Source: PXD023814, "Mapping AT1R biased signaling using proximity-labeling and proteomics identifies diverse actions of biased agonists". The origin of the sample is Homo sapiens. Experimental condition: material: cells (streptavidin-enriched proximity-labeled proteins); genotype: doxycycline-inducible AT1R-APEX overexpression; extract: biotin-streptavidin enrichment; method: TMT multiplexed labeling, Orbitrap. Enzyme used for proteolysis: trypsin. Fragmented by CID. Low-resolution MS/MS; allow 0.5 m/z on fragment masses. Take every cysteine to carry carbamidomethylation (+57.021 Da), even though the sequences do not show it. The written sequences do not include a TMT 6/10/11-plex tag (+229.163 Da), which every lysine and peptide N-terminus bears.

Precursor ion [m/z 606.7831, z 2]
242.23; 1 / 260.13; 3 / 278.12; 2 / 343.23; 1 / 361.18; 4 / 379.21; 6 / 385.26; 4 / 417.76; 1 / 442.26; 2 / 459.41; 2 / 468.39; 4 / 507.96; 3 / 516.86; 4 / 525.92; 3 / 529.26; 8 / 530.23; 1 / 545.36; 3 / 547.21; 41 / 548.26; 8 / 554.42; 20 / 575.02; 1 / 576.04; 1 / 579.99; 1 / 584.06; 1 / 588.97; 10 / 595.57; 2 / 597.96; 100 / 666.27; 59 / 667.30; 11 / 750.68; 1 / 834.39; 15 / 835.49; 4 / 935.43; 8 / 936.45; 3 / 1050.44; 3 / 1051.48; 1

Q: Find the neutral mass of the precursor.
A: Evaluating 2 × (m/z − 1.00728) gives 1211.552 Da.

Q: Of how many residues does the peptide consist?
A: Number of residues: 10.

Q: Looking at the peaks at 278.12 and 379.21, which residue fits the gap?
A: The spacing comes out at 101.09. That corresponds to threonine (T), residue mass 101.05.

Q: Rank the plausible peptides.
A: YDSAPATDGS (secure)

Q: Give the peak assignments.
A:
278.12  y3
379.21  y4
547.21  y6
666.27  b4
834.39  b6
935.43  b7
1050.44  b8
260.13  y3-H2O
361.18  y4-H2O
529.26  y6-H2O
597.96  precursor-H2O++
530.23  y6-H2O 13C
548.26  y6 13C
667.30  b4 13C
835.49  b6 13C
936.45  b7 13C
1051.48  b8 13C

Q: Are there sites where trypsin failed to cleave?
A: None present.